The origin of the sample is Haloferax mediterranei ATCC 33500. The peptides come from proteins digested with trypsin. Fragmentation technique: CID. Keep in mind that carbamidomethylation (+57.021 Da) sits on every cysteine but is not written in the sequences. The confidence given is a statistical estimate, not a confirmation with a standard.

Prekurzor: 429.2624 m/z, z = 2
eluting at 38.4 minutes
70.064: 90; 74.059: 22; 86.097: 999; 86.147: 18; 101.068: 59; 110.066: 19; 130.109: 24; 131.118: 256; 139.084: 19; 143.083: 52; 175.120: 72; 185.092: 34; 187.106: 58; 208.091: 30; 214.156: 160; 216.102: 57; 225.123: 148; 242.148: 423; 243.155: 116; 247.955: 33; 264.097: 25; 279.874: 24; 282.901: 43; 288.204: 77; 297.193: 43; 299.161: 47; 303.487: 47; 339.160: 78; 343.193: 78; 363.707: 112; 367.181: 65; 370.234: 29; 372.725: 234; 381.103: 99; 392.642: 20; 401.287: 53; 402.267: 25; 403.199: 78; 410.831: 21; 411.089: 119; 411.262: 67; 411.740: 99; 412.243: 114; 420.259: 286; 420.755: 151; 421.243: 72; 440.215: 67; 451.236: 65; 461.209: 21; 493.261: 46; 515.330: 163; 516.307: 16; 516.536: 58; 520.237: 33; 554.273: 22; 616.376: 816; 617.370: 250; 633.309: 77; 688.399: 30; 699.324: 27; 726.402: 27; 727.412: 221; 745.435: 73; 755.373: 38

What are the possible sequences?
LQTNLIR, 99%

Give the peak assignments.
86.097 = imm L/I; 616.376 = y5; 242.148 = b2; 420.259 = prec-H2O++; 372.725 = y6++; 727.412 = y6-NH3; 515.330 = y4; 214.156 = a2; 420.755 = prec-NH3++; 225.123 = b2-NH3; 343.193 = b3; 288.204 = y2; 175.120 = y1; 440.215 = b4-NH3; 401.287 = y3; 74.059 = imm T

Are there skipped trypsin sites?
Missed cleavages: none.

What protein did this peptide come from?
Probable histidine ammonia-lyase (hutH, I3RB43), residues 82 to 88.